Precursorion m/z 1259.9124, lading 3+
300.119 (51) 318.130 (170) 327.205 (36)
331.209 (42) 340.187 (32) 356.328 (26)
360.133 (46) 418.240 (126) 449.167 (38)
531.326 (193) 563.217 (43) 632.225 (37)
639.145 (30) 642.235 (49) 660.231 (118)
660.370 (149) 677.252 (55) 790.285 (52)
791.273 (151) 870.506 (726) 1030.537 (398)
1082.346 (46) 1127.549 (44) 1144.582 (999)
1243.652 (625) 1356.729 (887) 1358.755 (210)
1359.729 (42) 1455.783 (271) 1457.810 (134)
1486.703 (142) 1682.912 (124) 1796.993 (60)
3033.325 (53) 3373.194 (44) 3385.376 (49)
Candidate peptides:
  TTDMNNMC[Carbamidomethyl]MFDGYTHYLNLVLVNC[Carbamidomethyl]PIELSGVR (confidence 90%)
Elemental formula: C162H253N43O51S5
Intensity explained: 86%
Bond coverage: 15 of 31
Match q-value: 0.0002
Measured neutral mass: 3776.715 Da
Residues the ladder does not order: T1-D3, M7-L17, N18-L19, P25-I26, G30-R32
Peak labels: 1144.582 (y10), 1356.729 (y12), 870.506 (y8), 1243.652 (y11), 1030.537 (y9), 1455.783 (y13), 531.326 (y5), 318.130 (b3), 791.273 (b7-NH3), 660.370 (y6), 418.240 (y4), 1682.912 (y15), 660.231 (b6-NH3), 677.252 (b6), 790.285 (b7-H2O), 300.119 (b3-H2O), 1082.346 (b9-NH3), 360.133 (int MNN), 1127.549 (y10-NH3), 563.217 (b5), 331.209 (y3), 449.167 (b4), 327.205 (int NLV), 340.187 (int PIE)

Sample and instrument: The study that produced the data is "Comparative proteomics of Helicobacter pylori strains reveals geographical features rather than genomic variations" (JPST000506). The digestion used trypsin.